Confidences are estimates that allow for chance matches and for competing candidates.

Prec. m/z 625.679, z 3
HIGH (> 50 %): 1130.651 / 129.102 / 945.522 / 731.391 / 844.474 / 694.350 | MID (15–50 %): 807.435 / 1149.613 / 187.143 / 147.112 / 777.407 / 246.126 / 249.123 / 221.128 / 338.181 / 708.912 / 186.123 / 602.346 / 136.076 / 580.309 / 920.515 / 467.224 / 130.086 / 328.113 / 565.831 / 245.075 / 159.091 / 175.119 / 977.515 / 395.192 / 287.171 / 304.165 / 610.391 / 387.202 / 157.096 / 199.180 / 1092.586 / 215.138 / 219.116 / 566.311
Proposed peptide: EDTITGKPLLLNIEYR 0.99
Chemical formula: C84H139N21O27
Intensity explained: 34%
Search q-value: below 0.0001
Residues whose order the peaks leave open: E1-D2, T3-I4, T5-K7, P8-L9
Fragment annotation: 136.08 [Y immonium]; 175.12 [y1]; 245.08 [b2]; 287.17 [int(TGK)]; 328.11 [b3-18]; 338.18 [y2]; 467.22 [y3]; 565.83 [y9^2+]; 580.31 [y4]; 694.35 [y5]; 708.91 [y12^2+]; 807.44 [y6]; 920.52 [y7]; 1130.65 [y9]

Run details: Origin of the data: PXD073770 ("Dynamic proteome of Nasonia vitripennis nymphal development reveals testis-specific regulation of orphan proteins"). This one is from Nasonia vitripennis. Digestion of the proteins employed trypsin. The data come from Q Exactive HF.